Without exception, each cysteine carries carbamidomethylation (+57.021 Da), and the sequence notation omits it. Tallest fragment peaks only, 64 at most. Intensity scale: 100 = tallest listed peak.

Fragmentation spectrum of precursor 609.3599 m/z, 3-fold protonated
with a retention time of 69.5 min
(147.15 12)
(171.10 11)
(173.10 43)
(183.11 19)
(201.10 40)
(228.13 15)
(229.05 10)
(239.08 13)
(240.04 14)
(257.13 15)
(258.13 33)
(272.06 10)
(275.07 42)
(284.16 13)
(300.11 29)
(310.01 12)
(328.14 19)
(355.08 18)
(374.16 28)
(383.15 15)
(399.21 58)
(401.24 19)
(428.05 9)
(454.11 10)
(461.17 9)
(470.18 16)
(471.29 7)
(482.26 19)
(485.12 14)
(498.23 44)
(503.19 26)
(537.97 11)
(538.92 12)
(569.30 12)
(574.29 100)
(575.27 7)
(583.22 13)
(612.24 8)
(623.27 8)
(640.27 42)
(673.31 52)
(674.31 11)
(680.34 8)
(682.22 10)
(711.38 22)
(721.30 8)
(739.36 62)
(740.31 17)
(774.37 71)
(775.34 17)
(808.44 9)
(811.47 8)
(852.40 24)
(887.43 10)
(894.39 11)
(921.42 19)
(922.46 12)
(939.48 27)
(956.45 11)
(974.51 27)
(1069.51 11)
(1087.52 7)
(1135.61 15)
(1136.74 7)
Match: KLPTEAVLSLTVAEVQK
How sure: near certain, 99%
Modifications: none
Theoretical neutral mass: 1825.0561 Da
Share of listed intensity explained: 57%
Cleavages seen: 12 of 16
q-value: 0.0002
Measured neutral mass: 1825.058 Da
Peaks accounted for: 147.15: y1+, 275.07: y2+, 374.16: y3+, 503.19: y4+, 574.29: y5+, 673.31: y6+, 774.37: y7+, 887.43: y8+, 974.51: y9+, 1087.52: y10+, 569.30: b5+, 640.27: b6+, 739.36: b7+, 852.40: b8+, 939.48: b9+, 470.18: b9++, 257.13: y2-H2O+, 956.45: y9-H2O+, 1069.51: y10-H2O+, 623.27: b6-NH3+, 721.30: b7-H2O+, 921.42: b9-H2O+, 461.17: b9-H2O++, 1135.61: b11-H2O+, 612.24: a6+, 711.38: a7+, 575.27: y5+ iso1, 674.31: y6+ iso1, 740.31: b7+ iso1, 775.34: y7+ iso1, 922.46: b9-H2O+ iso1, 1136.74: b11-H2O+ iso1

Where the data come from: Protein digestion was performed with trypsin. Fragmentation type: HCD. Fragment m/z values are accurate only to about 0.5.